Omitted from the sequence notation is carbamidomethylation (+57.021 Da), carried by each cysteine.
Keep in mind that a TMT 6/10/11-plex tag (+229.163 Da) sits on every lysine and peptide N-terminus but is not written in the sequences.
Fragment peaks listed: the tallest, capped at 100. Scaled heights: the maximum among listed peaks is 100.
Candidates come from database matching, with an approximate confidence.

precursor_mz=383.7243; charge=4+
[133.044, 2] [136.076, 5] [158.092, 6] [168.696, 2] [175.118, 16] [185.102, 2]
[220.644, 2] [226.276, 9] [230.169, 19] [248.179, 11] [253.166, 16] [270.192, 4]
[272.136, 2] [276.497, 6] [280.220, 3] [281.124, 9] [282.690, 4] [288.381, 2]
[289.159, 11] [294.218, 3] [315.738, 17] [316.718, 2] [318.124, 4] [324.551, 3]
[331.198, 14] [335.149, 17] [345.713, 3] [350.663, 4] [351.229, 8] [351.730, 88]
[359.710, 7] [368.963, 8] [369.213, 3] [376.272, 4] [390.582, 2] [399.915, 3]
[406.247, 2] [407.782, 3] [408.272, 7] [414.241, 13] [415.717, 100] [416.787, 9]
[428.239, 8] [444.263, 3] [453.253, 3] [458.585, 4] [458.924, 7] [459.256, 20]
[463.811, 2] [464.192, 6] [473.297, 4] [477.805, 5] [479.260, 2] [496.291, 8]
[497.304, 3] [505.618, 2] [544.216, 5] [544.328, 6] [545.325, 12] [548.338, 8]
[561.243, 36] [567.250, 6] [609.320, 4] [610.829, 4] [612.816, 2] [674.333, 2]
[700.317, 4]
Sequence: KDIRPECR, 0.99
Modifications: only the fixed ones
Calculated mass: 1530.8706 Da
Mass error: -1.6 ppm
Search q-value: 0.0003
Protein match: Nuclear factor 1 C-type (NFIC, P08651)
Location: 82-89
Organism: Homo sapiens
Identified fragments: 133.04 is immonium C(cam) | 158.09 is y1-17 | 175.12 is y1 | 230.17 is cleaved tag | 270.19 is internal IR | 281.12 is y4^2 | 294.22 is b1^2 | 318.12 is y2-17 | 324.55 is b4^3 | 335.15 is y2 | 350.66 is y5-17^2 | 351.73 is b2^2 | 399.92 is b6^3 | 408.27 is b3^2 | 415.72 is y6^2 | 464.19 is y3 | 477.81 is b4-17^2 | 544.22 is y4-17 | 561.24 is y4 | 700.32 is y5-17

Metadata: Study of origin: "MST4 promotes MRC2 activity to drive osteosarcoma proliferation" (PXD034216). Material from Homo sapiens was analysed. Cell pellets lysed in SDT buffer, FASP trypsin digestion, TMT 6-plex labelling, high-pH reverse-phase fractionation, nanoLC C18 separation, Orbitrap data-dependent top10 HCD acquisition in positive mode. The sample: strain: SaOS-2; material: osteosarcoma cells; tmt mix: MST4 overexpression and empty vector control, three replicates each. Digestion: trypsin. Fragmentation: HCD; instrument: Orbitrap Fusion.